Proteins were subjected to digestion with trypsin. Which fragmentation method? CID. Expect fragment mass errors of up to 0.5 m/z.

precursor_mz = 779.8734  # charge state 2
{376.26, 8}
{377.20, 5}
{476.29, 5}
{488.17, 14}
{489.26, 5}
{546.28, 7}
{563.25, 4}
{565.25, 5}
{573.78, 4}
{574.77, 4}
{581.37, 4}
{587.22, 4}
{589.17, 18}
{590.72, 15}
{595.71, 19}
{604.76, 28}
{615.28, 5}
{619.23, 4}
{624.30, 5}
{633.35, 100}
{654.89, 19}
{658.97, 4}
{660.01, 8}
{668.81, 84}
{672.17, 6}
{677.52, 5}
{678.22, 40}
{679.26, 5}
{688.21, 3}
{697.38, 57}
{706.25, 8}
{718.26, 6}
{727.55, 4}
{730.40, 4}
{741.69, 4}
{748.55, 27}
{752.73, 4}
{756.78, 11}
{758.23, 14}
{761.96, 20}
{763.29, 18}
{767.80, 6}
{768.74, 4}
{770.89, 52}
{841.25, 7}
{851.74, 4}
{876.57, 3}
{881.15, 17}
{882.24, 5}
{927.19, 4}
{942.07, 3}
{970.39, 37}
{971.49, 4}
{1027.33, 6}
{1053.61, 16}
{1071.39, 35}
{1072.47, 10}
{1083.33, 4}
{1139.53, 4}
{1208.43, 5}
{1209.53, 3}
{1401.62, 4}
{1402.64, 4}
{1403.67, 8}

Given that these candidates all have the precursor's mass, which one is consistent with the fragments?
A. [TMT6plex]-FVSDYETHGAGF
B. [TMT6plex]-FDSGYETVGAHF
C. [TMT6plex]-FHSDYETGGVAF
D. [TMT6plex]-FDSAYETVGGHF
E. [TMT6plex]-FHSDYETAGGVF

Choice A ([TMT6plex]-FVSDYETHGAGF). Count of matched b and y ions: 17 for A, 2 for B, 2 for C, 3 for D and 4 for E.

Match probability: 0.99
Fragment matches: 488.17 y5; 589.17 y6; 718.26 y7; 881.15 y8; 1083.33 y10; 476.29 b2; 563.25 b3; 678.22 b4; 841.25 b5; 970.39 b6; 1071.39 b7; 1208.43 b8; 604.76 b8++; 633.35 b9++; 668.81 b10++; 697.38 b11++; 595.71 b8-H2O++; 770.89 precursor-H2O++; 489.26 y5 iso1; 679.26 b4 iso1; 882.24 y8 iso1; 971.49 b6 iso1; 1072.47 b7 iso1; 1209.53 b8 iso1